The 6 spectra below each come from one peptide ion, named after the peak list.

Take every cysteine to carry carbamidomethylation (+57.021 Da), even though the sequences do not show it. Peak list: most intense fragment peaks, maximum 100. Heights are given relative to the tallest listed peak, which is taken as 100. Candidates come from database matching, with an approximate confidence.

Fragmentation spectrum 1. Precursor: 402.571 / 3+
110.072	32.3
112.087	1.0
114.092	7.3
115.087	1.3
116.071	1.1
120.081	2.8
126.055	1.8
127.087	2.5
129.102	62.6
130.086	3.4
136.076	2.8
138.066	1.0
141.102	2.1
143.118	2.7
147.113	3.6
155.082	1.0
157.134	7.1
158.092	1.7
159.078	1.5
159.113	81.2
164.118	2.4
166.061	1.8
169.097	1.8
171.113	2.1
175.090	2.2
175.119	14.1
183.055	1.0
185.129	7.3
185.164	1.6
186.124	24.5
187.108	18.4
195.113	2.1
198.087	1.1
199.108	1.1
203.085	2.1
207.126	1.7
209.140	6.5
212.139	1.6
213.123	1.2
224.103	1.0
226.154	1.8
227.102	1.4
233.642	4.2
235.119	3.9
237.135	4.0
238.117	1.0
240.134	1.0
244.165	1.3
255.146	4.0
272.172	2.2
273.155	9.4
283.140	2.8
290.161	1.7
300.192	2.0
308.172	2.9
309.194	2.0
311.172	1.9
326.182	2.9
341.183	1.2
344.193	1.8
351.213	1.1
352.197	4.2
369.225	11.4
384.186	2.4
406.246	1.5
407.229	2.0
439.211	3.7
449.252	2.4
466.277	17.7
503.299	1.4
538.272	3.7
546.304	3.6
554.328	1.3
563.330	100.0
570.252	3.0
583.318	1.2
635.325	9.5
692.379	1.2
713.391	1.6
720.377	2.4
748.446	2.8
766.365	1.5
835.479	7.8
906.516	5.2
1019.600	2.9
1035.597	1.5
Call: SVLASGKPPPPR
How sure: high
Mods: none; Monoisotopic mass: 1204.6928 Da; Cleavages seen: 9 of 11; Source protein: Protein FAM136A (LOC118280027, A0A2H1W909); Protein positions: 134-145; Species: Spodoptera frugiperda
Annotated peaks:
  112.087 R-NH3 immonium
  157.134 int(LA-CO)
  158.092 y1-NH3
  159.078 int(AS)
  159.113 a2
  169.097 b2-H2O
  175.119 y1
  185.129 int(LA)
  186.124 int(GK)
  187.108 b2
  195.113 int(PP)
  226.154 int(KP)
  233.642 y4^2
  255.146 y2-NH3
  272.172 y2
  273.155 int(SGK)
  300.192 b3
  344.193 int(ASGK)
  351.213 y3-H2O
  352.197 y3-NH3
  369.225 y3
  449.252 y4-NH3
  466.277 y4
  546.304 y5-NH3
  563.330 y5
  748.446 y7
  835.479 y8
  906.516 y9
  1019.600 y10

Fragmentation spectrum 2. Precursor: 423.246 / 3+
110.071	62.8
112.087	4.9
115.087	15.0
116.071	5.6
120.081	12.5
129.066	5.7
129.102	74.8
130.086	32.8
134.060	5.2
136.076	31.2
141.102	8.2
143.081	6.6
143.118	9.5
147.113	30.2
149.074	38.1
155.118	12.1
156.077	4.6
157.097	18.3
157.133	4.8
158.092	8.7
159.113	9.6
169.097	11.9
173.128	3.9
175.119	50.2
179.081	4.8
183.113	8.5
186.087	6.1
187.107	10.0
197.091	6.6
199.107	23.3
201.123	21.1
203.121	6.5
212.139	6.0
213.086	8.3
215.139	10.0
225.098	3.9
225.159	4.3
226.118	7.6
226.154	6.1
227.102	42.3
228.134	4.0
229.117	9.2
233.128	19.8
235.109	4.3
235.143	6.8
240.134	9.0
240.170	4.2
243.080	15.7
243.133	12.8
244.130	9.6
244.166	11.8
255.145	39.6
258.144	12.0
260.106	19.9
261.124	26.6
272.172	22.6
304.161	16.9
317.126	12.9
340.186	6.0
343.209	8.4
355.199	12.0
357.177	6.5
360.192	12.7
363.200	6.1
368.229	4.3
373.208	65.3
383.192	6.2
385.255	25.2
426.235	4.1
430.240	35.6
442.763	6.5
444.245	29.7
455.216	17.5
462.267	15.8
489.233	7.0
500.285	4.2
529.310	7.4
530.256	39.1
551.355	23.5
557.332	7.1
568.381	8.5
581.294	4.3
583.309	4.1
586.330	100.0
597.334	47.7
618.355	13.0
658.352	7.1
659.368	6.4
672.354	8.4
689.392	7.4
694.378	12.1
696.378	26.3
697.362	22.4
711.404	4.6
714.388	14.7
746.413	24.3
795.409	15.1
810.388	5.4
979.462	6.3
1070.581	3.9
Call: KKPEIDIAPEK
How sure: high
Mods: none; Monoisotopic mass: 1266.7184 Da; Cleavages seen: 6 of 10
Annotated peaks:
  129.102 b2^2
  130.086 y1-NH3
  147.113 y1
  187.107 y3^2
  240.170 b2-NH3
  258.144 y2-H2O
  355.199 y3-H2O
  373.208 y3
  426.235 y4-H2O
  444.245 y4
  557.332 y5
  672.354 y6
  694.378 b6-NH3
  711.404 b6

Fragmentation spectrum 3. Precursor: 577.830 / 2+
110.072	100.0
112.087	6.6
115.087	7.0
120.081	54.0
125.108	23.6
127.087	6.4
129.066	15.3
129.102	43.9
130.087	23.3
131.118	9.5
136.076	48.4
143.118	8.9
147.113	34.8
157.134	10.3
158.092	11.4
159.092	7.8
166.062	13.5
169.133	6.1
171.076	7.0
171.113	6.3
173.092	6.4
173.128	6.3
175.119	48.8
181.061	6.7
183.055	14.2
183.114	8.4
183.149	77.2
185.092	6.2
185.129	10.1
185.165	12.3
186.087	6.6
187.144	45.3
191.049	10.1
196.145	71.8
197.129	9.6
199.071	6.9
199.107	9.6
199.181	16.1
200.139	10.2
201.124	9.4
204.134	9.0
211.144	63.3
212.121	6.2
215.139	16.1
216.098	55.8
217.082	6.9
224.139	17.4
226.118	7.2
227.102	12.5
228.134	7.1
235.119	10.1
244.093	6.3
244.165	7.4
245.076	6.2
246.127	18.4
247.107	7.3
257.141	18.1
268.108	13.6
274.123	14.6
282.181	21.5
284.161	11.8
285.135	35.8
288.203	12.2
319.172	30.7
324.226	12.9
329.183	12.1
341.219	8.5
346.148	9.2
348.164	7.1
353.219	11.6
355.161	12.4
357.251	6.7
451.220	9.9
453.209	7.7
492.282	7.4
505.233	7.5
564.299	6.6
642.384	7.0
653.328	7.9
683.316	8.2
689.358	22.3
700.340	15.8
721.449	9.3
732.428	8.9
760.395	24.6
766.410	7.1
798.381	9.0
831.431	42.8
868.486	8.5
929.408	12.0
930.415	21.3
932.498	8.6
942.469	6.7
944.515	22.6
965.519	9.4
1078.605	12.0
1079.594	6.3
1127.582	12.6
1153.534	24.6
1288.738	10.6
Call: LPLAALAADSGR
How sure: high
Mods: none; Monoisotopic mass: 1153.6455 Da; Cleavages seen: 7 of 11
Annotated peaks:
  112.087 R-NH3 immonium
  158.092 y1-NH3
  175.119 y1
  183.149 a2
  211.144 b2
  282.181 int(PLA)
  319.172 y3
  324.226 b3
  353.219 int(PLAA)
  505.233 y5
  689.358 y7
  760.395 y8
  831.431 y9
  944.515 y10

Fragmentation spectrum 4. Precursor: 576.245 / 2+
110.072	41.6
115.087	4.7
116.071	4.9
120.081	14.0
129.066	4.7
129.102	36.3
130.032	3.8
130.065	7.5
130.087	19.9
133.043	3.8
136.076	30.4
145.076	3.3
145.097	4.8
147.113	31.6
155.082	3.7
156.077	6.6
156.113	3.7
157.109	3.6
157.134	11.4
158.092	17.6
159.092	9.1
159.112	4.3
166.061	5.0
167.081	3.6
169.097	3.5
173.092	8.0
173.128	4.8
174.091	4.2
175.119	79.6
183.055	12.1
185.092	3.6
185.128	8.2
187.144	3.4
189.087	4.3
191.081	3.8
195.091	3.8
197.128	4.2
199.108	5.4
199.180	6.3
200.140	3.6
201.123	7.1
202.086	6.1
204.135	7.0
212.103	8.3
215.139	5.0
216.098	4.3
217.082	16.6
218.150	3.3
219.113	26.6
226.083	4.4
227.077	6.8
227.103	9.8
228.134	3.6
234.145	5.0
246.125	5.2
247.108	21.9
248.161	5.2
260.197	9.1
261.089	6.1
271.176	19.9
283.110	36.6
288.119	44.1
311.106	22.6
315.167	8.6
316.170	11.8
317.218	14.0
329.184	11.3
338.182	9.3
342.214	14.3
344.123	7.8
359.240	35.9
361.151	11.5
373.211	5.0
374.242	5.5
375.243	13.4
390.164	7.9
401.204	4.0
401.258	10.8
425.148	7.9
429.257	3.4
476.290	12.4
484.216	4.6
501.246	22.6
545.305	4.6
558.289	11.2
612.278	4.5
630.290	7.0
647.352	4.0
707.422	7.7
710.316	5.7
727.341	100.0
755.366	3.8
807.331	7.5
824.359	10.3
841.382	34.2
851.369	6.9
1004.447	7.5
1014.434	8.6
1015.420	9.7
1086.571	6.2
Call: M(+15.99)YNPEYYR
How sure: high
Mods: oxidation on M1; Monoisotopic mass: 1150.4753 Da; Cleavages seen: 7 of 7
Annotated peaks:
  136.076 Y immonium
  157.109 y1-H2O
  158.092 y1-NH3
  175.119 y1
  247.108 b2-CH4SO
  283.110 a2
  311.106 b2
  338.182 y2
  361.151 b3-CH4SO
  390.164 int(PEY)
  425.148 b3
  484.216 y3-NH3
  501.246 y3
  612.278 y4-H2O
  630.290 y4
  710.316 y5-NH3
  727.341 y5
  824.359 y6-NH3
  841.382 y6
  1004.447 y7

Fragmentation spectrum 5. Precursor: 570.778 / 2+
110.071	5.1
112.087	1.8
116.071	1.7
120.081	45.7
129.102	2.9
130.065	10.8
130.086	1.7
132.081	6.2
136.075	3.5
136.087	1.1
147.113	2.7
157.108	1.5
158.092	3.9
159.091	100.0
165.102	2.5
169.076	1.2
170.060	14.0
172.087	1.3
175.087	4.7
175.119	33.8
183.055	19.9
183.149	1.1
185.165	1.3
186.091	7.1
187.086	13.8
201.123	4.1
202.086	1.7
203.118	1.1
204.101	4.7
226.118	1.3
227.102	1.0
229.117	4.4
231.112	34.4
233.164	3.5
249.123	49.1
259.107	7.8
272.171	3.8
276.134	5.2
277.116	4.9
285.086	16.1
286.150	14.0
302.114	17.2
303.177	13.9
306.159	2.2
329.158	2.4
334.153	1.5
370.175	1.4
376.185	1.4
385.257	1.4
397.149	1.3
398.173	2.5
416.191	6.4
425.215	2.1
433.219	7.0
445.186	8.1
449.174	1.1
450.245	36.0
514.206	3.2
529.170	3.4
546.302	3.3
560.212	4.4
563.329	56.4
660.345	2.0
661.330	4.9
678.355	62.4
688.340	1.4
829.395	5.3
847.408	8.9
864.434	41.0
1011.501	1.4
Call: EFWDLFQR
How sure: high
Mods: none; Monoisotopic mass: 1139.5400 Da; Cleavages seen: 7 of 7
Annotated peaks:
  112.087 R-NH3 immonium
  120.081 F immonium
  157.108 y1-H2O
  158.092 y1-NH3
  159.091 W immonium
  175.119 y1
  201.123 int(DL-CO)
  229.117 int(DL)
  249.123 a2
  259.107 b2-H2O
  276.134 int(FQ)
  277.116 b2
  286.150 y2-NH3
  302.114 int(WD)
  303.177 y2
  306.159 int(FW-CO)
  334.153 int(FW)
  376.185 int(DLF)
  433.219 y3-NH3
  445.186 b3-H2O
  450.245 y3
  546.302 y4-NH3
  560.212 b4-H2O
  563.329 y4
  660.345 y5-H2O
  661.330 y5-NH3
  678.355 y5
  847.408 y6-NH3
  864.434 y6
  1011.501 y7

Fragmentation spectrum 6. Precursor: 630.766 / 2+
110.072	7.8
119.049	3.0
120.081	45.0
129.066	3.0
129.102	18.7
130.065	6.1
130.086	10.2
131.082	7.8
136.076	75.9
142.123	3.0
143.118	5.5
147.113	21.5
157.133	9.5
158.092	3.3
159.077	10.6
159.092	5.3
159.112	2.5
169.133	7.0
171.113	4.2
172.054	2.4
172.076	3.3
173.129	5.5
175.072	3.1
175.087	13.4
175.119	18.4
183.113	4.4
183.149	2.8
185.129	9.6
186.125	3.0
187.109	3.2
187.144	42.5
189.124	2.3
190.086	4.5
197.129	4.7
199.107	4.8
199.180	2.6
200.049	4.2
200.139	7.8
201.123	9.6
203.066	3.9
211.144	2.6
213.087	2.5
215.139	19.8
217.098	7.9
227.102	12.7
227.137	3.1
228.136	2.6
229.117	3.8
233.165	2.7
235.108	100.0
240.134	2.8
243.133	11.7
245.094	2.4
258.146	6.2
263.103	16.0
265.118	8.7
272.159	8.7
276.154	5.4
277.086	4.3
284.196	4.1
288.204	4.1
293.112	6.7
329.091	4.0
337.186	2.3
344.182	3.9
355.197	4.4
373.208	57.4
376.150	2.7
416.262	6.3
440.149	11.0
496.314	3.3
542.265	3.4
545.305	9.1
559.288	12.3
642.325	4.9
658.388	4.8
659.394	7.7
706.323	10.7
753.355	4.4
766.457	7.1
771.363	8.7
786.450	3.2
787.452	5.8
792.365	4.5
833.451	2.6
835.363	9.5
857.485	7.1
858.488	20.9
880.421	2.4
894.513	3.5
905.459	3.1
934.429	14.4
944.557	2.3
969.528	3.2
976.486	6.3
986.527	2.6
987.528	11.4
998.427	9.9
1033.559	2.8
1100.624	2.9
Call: DFYEM(+15.99)WPEK
How sure: high
Mods: oxidation on M5; Monoisotopic mass: 1259.5169 Da; Cleavages seen: 7 of 8
Annotated peaks:
  120.081 F immonium
  129.102 y1-H2O
  130.086 y1-NH3
  136.076 Y immonium
  147.113 y1
  159.092 W immonium
  199.107 int(PE-CO)
  227.102 int(PE)
  235.108 a2
  245.094 b2-H2O
  258.146 y2-H2O
  263.103 b2
  265.118 int(YE-CO)
  276.154 y2
  277.086 int(EM(+15.99))
  293.112 int(YE)
  355.197 y3-H2O
  373.208 y3
  440.149 int(YEM(+15.99))
  542.265 y4-NH3
  559.288 y4
  642.325 y5-CH4SO
  706.323 y5
  771.363 y6-CH4SO
  835.363 y6
  934.429 y7-CH4SO
  998.427 y7

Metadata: Species listed for the study: Spodoptera frugiperda and Trichoplusia ni. The protease used was trypsin. Charge deconvolution was applied to those fragments whose charge was readable.